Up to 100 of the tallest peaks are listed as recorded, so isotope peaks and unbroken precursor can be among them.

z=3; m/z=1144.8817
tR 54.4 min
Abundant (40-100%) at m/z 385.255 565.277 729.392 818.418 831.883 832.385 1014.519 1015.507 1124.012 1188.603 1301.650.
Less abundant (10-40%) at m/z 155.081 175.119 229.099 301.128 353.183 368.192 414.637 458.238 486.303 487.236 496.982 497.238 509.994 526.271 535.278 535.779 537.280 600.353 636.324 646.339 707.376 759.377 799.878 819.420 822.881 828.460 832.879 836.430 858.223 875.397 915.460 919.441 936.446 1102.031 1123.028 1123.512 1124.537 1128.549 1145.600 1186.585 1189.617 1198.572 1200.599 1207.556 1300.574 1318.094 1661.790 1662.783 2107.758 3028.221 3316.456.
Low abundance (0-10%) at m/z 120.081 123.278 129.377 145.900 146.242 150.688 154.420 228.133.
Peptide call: VGGFGFVATPSPAPGVN(+0.98)ESPMMTWGEVENTPLR - 85% / VGGFGFVATPSPAPGVNESPMMTWGEVENTPLR at M+1 - 5%
Modifications: deamidation on N17
Elemental formula: C153H230N38O48S2
Error: +1.9 ppm
Share of listed intensity explained: 38%
From protein: Splicing factor ESS-2 homolog (ESS2, Q96DF8)
Protein positions: 295-327
Taxon: Homo sapiens
Precursor neutral mass: 3431.623 Da
Stretches of unproven order: V1-F6, V7-T9, P10-A13, P14-M22, G25-E26, E28-N29, P31-L32
Peaks accounted for (best match): y1+ at 175.119, y3+ at 385.255, y4+ at 486.303, y6+ at 729.392, y7+ at 828.460, y9+ at 1014.519, y10+ at 1200.599, y11+ at 1301.650, b6+ at 565.277, b9+ at 836.430, b13+ at 1188.603, b7-H2O+ at 646.339, b9-H2O+ at 818.418, a6+ at 537.280, int. PG at 155.081, int. PM at 229.099, int. PSPA at 353.183, imm(F) at 120.081, b9-H2O+ M+1 at 819.420

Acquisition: Biological source: Homo sapiens. Proteins were digested with trypsin. Spectra were acquired by HCD fragmentation.